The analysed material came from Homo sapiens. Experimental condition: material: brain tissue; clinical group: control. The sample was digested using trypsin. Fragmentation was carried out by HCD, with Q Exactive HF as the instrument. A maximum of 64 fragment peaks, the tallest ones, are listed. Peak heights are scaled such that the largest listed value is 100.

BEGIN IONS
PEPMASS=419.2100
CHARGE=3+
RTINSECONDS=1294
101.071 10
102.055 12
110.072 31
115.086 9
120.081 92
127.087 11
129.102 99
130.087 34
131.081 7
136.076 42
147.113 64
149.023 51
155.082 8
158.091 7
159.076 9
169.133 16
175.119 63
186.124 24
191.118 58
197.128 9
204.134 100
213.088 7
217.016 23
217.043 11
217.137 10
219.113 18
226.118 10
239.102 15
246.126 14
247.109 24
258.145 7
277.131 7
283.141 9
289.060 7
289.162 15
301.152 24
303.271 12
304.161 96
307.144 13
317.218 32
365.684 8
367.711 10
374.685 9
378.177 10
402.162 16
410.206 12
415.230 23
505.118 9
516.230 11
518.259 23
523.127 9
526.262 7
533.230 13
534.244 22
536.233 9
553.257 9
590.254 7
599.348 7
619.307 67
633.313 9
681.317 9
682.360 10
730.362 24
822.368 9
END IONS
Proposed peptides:
1. GKDPQPVEEEK (confident)
Formula: C53H86N14O21
Precursor error: -0.8 ppm
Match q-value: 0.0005
Neutral mass: 1254.608 Da
Stretches of unproven order: G1-K2, P4-Q5
Identified fragments: 101.071 imm Q, 102.055 imm E, 129.102 y1-H2O, 130.087 y1-NH3, 147.113 y1, 186.124 b2, 258.145 y2-H2O, 283.141 b3-H2O, 301.152 b3, 365.684 y6²⁺, 516.230 y4-H2O, 526.262 b5, 534.244 y4, 633.313 y5, 730.362 y6